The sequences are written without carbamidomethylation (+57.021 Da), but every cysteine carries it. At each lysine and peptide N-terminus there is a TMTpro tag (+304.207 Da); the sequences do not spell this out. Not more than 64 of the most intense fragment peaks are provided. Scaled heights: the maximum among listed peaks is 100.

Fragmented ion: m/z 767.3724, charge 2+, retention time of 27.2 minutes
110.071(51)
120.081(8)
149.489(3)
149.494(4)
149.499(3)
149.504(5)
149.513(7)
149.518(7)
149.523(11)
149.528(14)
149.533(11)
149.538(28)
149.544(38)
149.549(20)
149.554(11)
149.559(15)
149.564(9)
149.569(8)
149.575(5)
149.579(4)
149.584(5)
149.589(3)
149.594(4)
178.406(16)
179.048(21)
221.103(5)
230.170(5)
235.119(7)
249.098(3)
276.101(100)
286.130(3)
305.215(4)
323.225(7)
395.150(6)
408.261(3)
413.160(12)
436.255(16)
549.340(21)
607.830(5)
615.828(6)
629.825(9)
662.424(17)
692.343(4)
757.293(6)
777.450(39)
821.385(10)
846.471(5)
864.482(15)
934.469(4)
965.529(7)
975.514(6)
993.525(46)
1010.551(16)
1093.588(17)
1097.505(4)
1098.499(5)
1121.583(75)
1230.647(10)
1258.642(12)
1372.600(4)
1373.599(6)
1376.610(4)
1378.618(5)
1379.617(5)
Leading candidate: MLLDSEQHPC
Conf.: near certain, 99%
Mods: only the fixed ones | Chemical formula: C58[13C]7H105N15[15N]2O21S2 | Calculated mass: 1532.7288 Da | Precursor mass error: +0.9 ppm | Cleavages seen: 9 of 9 | Termini: one end was not made by the enzyme
Peak labels: 110.071: immonium H, 179.048: y1, 235.119: HP internal, 276.101: y2, 305.215: intact tag, 395.150: y3-H2O, 408.261: a1, 413.160: y3, 436.255: b1, 549.340: b2, 629.825: b8²⁺, 662.424: b3, 757.293: y6, 777.450: b4, 846.471: b5-H2O, 864.482: b5, 965.529: a6, 975.514: b6-H2O, 993.525: b6, 1093.588: a7, 1121.583: b7, 1230.647: a8, 1258.642: b8

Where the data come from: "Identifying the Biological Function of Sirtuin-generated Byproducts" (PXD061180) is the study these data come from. In terms of species, the sample is from Homo sapiens. The sample: strain: HCT116; material: cell lysate; extract: soluble fraction after 48-58 °C heat gradient; multiplexed treatments: water control, O-acetyl-ADP-ribose, ADP-ribose, nicotinamide, NAD, AMP (1 mM each). Enzymatic digestion was performed using trypsin. Instrument: Orbitrap Fusion Lumos, HCD.